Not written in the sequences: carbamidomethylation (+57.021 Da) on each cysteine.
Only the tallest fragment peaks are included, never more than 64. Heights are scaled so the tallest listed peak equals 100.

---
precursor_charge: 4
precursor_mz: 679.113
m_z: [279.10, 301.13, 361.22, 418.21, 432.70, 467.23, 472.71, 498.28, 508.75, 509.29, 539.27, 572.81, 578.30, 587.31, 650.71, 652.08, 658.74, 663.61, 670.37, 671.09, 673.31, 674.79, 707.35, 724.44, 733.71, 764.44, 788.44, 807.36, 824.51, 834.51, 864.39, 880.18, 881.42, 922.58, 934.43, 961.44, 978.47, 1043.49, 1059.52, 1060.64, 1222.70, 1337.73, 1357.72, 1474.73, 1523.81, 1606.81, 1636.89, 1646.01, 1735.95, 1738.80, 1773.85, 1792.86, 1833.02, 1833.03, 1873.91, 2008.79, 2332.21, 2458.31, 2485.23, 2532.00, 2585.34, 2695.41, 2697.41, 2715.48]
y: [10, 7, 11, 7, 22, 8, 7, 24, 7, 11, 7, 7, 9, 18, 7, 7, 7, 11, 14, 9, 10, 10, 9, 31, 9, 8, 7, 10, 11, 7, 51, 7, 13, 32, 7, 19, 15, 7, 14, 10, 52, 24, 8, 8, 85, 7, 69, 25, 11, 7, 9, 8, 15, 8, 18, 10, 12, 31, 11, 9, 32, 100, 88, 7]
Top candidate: QQARPENGPVIWDYHVVLLHVSR, 99%
Molecular formula: C123H189N37O33 | Calculated monoisotopic mass: 2712.4249 Da | Share of listed intensity explained: 50% | Cleavages seen: 11 of 22 | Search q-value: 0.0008 | Source protein: Protein N-terminal glutamine amidohydrolase (Ntaq1, Q80WB5) | Location: 69-91 | Measured neutral mass: 2712.423 Da | Order taken from the database: Q2-G8, Y14-H15, V21-R23
Identified fragments: 301.13 (int YH), 361.22 (y3), 432.70 (b8-NH3 2+), 467.23 (b4-NH3), 498.28 (y4), 539.27 (b10 2+), 724.44 (y6), 807.36 (b7-NH3), 864.39 (b8-NH3), 881.42 (b8), 922.58 (y8), 961.44 (b9-NH3), 978.47 (b9), 1059.52 (b10-H2O), 1222.70 (y10), 1337.73 (y11), 1523.81 (y12), 1636.89 (y13), 1735.95 (y14), 1773.85 (b15-H2O), 1833.02 (y15), 1873.91 (b16-NH3), 2585.34 (y22)

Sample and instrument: The sample was prepared from Mus musculus. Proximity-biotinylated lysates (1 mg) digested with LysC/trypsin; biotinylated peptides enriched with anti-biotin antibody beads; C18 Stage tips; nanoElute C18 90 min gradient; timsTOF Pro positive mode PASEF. Conditions of this sample: treatment: proximity-dependent biotinylation of Lima1 interactors; extract: anti-biotin antibody enrichment of biotinylated peptides. The sample was digested using trypsin. Mass spectrometer: timsTOF Pro. Peaks come from MaxQuant's processed lists, in which most multiply charged fragments are given as 1+.